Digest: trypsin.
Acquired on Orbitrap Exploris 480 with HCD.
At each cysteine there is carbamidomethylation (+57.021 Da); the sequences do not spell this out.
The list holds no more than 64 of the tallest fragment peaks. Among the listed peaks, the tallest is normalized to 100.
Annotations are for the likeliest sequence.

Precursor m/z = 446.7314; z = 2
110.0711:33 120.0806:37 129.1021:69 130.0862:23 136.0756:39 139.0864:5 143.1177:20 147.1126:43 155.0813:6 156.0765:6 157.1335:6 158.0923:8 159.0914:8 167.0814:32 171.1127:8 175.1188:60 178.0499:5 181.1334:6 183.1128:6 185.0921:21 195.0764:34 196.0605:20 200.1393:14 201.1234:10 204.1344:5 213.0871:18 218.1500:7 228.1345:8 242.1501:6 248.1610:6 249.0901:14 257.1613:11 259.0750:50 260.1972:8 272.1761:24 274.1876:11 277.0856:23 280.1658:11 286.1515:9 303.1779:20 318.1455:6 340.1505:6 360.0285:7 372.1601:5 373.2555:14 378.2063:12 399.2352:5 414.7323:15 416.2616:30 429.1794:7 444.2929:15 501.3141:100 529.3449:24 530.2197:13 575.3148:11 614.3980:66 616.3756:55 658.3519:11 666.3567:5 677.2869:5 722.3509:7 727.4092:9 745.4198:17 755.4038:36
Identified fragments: y1 = 175.1188, y5 = 616.3756, b2-H2O = 259.0750, y3 = 416.2616, y4 = 529.3449, b2 = 277.0856, y2 = 303.1779, b2-CH4SO = 213.0871, y6 = 745.4198, precursor-CH4SO++ = 414.7323, a2 = 249.0901, y2-NH3 = 286.1515, y6-H2O = 727.4092, y1-NH3 = 158.0923, y3-NH3 = 399.2352
Proposed peptides:
1. M(+15.99)ESLLQR: 0.99
Calculated monoisotopic mass: 891.4484 Da | Error: -0.2 ppm | Intensity explained: 29% | Bond coverage: 6 of 6 | Neutral mass: 891.448 Da | Residues the ladder does not order: none